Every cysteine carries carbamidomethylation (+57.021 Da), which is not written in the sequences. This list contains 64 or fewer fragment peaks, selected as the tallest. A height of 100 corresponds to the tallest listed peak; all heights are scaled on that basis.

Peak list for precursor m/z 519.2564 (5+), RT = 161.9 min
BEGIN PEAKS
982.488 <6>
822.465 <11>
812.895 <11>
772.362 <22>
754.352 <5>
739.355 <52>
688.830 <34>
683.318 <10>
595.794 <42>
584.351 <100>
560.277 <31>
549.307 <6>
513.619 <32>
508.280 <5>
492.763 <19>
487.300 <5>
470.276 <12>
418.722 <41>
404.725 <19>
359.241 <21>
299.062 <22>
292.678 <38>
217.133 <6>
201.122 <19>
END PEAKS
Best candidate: VATFHDLSPFTWAHCHTPQIAR (very likely, 90%)
PTMs: only the fixed ones
Share of listed intensity explained: 67%
Bond coverage: 10 of 21
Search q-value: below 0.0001
Protein's organism: Pseudomonas putida
Observed mass: 2591.246 Da
Order not fixed by the main ion series: V1-P9, H16-T17, I20-R22
Ions assigned: y3 = 359.241 | y4 = 487.300 | y5 = 584.351 | y5^2 = 292.678 | y7 = 822.465 | y8 = 982.488 | y9^2 = 560.277 | y10^2 = 595.794 | y11^2 = 688.830 | y12^2 = 739.355 | y13^2 = 812.895 | y4-NH3 = 470.276 | internal-LS = 201.122

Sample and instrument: Sample: Pseudomonas putida KT2440. Sample conditions: strain: PaW85 (KT2440 isogenic); material: whole cells; genotype: rluA deletion; medium: M9 glucose + casamino acids; time: mid-log phase. Protease: trypsin. The data come from LTQ Orbitrap XL.